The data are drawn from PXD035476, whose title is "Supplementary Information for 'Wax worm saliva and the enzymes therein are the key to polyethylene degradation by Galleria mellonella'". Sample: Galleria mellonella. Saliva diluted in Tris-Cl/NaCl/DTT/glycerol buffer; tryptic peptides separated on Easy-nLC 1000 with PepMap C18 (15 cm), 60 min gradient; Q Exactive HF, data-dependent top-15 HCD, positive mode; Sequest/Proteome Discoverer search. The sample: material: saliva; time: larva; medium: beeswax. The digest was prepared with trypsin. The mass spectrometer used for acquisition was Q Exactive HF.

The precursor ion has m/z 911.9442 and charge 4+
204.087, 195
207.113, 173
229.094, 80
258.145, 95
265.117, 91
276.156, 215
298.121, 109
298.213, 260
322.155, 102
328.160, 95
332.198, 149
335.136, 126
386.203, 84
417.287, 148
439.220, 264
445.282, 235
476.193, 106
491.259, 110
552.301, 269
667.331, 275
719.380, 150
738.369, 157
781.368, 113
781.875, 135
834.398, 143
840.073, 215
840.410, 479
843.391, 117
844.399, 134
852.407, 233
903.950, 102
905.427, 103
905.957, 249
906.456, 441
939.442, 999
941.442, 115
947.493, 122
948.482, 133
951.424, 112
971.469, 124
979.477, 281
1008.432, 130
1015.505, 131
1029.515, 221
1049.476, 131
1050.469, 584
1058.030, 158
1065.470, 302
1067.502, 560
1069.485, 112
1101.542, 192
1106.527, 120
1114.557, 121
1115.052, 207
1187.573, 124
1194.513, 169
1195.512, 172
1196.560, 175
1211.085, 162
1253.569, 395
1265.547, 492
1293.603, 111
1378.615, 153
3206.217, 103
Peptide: AYKQEVDLYNSK[+58.0055]SINFVGNYWQSNADLYEK, very low, 35%
Annotation:
204.087, 195 <?>
207.113, 173 <a2>
229.094, 80 <?>
258.145, 95 <y2-H2O>
265.117, 91 <?>
276.156, 215 <y2>
298.121, 109 <?>
298.213, 260 <?>
322.155, 102 <?>
328.160, 95 <?>
332.198, 149 <?>
335.136, 126 <GNY internal>
386.203, 84 <KQE internal>
417.287, 148 <?>
439.220, 264 <y3>
445.282, 235 <?>
476.193, 106 <?>
491.259, 110 <b4>
552.301, 269 <y4>
667.331, 275 <y5>
719.380, 150 <b6>
738.369, 157 <y6>
781.368, 113 <?>
781.875, 135 <?>
834.398, 143 <b7>
840.073, 215 <?>
840.410, 479 <b14-H2O^2>
843.391, 117 <?>
844.399, 134 <?>
852.407, 233 <y7>
903.950, 102 <?>
905.427, 103 <?>
905.957, 249 <?>
906.456, 441 <b15^2>
939.442, 999 <y8>
941.442, 115 <?>
947.493, 122 <b8>
948.482, 133 <?>
951.424, 112 <?>
971.469, 124 <b16-NH3^2>
979.477, 281 <?>
1008.432, 130 <?>
1015.505, 131 <?>
1029.515, 221 <b17^2>
1049.476, 131 <y9-H2O>
1050.469, 584 <y9-NH3>
1058.030, 158 <b18^2>
1065.470, 302 <?>
1067.502, 560 <y9>
1069.485, 112 <?>
1101.542, 192 <?>
1106.527, 120 <b19-NH3^2>
1114.557, 121 <?>
1115.052, 207 <b19^2>
1187.573, 124 <b20-H2O^2>
1194.513, 169 <?>
1195.512, 172 <?>
1196.560, 175 <b20^2>
1211.085, 162 <y20^2>
1253.569, 395 <y10>
1265.547, 492 <?>
1293.603, 111 <b11-H2O>
1378.615, 153 <?>
3206.217, 103 <?>